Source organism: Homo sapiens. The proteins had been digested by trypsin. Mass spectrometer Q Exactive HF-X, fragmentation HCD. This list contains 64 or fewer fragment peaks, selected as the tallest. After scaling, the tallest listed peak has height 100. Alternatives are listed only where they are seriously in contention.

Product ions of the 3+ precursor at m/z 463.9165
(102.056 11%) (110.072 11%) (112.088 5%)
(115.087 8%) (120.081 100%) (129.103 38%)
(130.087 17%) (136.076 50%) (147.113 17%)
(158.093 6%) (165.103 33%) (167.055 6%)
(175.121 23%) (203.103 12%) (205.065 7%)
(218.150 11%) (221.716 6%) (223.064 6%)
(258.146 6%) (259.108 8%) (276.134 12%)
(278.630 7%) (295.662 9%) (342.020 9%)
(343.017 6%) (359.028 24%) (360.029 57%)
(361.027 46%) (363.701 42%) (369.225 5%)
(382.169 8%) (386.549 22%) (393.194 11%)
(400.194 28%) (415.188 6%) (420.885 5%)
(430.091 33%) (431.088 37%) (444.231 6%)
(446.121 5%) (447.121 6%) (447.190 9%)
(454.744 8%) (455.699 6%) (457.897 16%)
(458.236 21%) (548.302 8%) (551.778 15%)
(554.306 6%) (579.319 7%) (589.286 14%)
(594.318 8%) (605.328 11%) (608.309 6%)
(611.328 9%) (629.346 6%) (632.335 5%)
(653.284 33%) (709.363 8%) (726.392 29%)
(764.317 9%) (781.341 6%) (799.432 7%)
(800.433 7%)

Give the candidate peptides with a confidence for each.
YNRRPAETNLR
Assignment confidence: high
Alternatives: none

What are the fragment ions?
{"102.056": "Imm-E", "112.088": "Imm-R-NH3", "136.076": "Imm-Y", "158.093": "y1-NH3", "175.121": "y1", "295.662": "b4^2", "444.231": "b7^2", "458.236": "parent-NH3^3", "548.302": "y9-NH3^2", "551.778": "b9^2", "605.328": "y10-NH3^2", "608.309": "b10^2", "632.335": "y5", "800.433": "y7"}

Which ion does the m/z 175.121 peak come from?
m/z 175.121 is labelled y1, which refers to the last residue (R), charge 1+.

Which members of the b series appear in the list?
b4, b7, b9 and b10.

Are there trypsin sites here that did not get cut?
The enzyme failed to cut after R3, giving a count of 1.

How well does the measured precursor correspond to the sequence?
With a calculated m/z of 463.9164, the error comes to +0.3 ppm.